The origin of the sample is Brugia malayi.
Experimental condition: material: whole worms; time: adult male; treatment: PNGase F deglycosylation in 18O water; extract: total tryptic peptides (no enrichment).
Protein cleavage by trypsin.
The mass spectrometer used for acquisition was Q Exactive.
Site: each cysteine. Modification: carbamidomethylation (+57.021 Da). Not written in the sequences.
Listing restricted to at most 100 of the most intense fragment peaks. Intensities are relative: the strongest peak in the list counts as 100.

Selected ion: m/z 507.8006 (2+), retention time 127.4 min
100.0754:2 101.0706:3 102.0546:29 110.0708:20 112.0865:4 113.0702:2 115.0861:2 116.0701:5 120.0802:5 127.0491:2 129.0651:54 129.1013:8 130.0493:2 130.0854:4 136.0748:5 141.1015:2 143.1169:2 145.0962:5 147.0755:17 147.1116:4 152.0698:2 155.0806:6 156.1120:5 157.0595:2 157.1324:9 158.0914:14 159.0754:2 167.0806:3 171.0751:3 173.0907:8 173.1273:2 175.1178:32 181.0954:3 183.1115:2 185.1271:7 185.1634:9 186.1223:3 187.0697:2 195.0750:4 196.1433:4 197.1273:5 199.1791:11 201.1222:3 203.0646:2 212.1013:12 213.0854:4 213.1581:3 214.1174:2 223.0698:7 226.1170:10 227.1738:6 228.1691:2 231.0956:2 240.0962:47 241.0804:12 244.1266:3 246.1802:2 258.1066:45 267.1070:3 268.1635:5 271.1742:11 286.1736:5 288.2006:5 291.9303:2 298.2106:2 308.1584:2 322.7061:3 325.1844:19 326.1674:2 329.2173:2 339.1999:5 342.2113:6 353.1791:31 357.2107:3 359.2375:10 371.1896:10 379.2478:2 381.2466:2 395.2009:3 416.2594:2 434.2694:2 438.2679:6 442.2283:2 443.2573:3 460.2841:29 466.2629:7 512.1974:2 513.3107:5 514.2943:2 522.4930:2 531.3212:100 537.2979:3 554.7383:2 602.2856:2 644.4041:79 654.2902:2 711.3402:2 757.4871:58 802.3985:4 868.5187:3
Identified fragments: {"y1": 175.1178, "y2": 288.2006, "y3": 359.2375, "y4": 460.2841, "y5": 531.3212, "y6": 644.4041, "y6++": 322.7061, "y7": 757.4871, "y7++": 379.2478, "b2": 258.1066, "b3": 371.1896, "y1-NH3": 158.0914, "y2-NH3": 271.1742, "y3-NH3": 342.2113, "y4-NH3": 443.2573, "y5-H2O": 513.3107, "y5-NH3": 514.2943, "y8-NH3": 868.5187, "y8-H2O++": 434.2694, "b2-H2O": 240.0962, "b2-NH3": 241.0804, "b3-H2O": 353.1791, "b4-H2O": 466.2629, "b5-H2O": 537.2979, "a1": 102.0546, "int. AT-CO": 145.0962, "int. AT-H2O": 155.0806, "int. IA-CO": 157.1324, "int. AT": 173.0907, "int. IA": 185.1271, "int. II-CO": 199.1791, "int. ATA-H2O": 226.1170, "int. II": 227.1738, "int. ATA": 244.1266, "int. IAT-H2O": 268.1635, "int. IAT": 286.1736, "int. IIA": 298.2106, "int. IATA": 357.2107, "Q immonium": 101.0706, "R-NH3 immonium": 112.0865}
Proposed peptide: EQIIATALR 99%
Calculated mass: 1013.5869 Da; Explained intensity: 69%; Bonds covered: 7 of 8; Precursor neutral mass: 1013.587 Da; Residues the ladder does not order: E1-Q2